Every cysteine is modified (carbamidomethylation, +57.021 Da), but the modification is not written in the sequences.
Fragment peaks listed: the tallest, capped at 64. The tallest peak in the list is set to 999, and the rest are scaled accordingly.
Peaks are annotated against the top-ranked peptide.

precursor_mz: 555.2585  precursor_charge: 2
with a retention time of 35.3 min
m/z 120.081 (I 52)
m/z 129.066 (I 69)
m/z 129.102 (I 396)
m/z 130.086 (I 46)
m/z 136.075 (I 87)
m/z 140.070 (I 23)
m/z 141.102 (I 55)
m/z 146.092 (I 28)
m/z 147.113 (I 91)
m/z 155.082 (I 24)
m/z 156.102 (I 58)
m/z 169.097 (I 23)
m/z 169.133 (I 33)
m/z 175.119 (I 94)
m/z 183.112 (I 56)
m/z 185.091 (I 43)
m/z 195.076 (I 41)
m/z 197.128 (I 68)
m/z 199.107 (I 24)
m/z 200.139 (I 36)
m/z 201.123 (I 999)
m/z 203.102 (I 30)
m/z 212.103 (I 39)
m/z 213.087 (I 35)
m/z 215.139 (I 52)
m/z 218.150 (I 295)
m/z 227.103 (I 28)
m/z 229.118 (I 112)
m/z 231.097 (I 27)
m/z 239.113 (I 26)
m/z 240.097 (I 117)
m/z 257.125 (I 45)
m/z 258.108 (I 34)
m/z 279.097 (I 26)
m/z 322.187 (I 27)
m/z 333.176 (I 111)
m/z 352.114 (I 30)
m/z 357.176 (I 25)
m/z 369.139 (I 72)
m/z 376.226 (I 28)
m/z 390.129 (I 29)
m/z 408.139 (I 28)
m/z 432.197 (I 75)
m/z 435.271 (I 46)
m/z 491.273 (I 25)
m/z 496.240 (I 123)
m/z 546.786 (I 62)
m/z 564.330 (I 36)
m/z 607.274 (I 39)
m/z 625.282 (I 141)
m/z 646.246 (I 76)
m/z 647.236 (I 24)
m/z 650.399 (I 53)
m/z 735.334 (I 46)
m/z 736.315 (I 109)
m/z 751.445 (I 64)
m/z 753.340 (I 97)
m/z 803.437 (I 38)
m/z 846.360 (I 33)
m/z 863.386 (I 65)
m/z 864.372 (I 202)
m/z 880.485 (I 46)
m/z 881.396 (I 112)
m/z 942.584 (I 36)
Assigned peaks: y1 +K = 147.113 | y2 +A = 218.150 | y3 +D = 333.176 | y4 +Y = 496.240 | y5 +E = 625.282 | y6 +Q = 753.340 | y7 +Q = 881.396 | b2 +DI = 229.118 | b3 +Q = 357.176 | y1-18 = 129.102 | y1-17 = 130.086 | y2-18 = 200.139 | y5-18 = 607.274 | y6-18 = 735.334 | y6-17 = 736.315 | y7-18 = 863.386 | y7-17 = 864.372 | y7-18(2+) = 432.197 | a2 = 201.123 | int QE-18 = 240.097 | int QQ = 257.125 | int QE = 258.108 | int YD = 279.097 | int EYD-18 = 390.129 | int EYD = 408.139 | immonium Y = 136.075
Interpretation: DIQQEYDAK
Conf.: almost certain
Modified residues: none | Calculated monoisotopic mass: 1108.5037 Da | Precursor mass error: -1.1 ppm | Residues whose order the peaks leave open: D1-I2

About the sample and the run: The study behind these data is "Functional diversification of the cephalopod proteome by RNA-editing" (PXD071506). The study's record names Homo sapiens and Doryteuthis pealeii. Proteins were subjected to digestion with trypsin. Spectra were recorded on Orbitrap Exploris 480 using HCD fragmentation.